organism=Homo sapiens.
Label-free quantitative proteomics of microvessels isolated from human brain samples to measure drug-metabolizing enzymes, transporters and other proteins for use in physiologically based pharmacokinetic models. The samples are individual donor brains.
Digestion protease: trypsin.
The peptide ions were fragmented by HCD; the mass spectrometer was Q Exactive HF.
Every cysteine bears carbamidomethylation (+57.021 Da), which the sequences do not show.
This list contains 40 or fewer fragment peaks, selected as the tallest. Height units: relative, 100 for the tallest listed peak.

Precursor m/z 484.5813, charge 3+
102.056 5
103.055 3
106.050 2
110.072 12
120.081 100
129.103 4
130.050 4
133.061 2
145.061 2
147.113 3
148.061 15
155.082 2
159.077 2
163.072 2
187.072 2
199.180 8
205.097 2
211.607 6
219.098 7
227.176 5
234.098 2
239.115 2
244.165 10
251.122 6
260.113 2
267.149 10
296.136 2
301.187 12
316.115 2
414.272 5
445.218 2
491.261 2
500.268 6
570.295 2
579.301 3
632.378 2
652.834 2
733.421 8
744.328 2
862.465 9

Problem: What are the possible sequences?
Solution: FFGTHETAFLGPK (0.99)

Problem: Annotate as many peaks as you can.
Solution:
| m/z | ion |
|---|---|
| 147.113 | y1+ |
| 244.165 | y2+ |
| 301.187 | y3+ |
| 414.272 | y4+ |
| 632.378 | y6+ |
| 733.421 | y7+ |
| 862.465 | y8+ |
| 500.268 | y9++ |
| 579.301 | y11++ |
| 652.834 | y12++ |
| 129.103 | y1-H2O+ |
| 491.261 | y9-H2O++ |
| 570.295 | y11-H2O++ |
| 267.149 | a2+ |
| 155.082 | int(GP) |
| 159.077 | int(GT) |
| 205.097 | int(FG) |
| 239.115 | int(TH) |
| 296.136 | int(GTH) |
| 102.056 | imm E |
| 110.072 | imm H |
| 120.081 | imm F |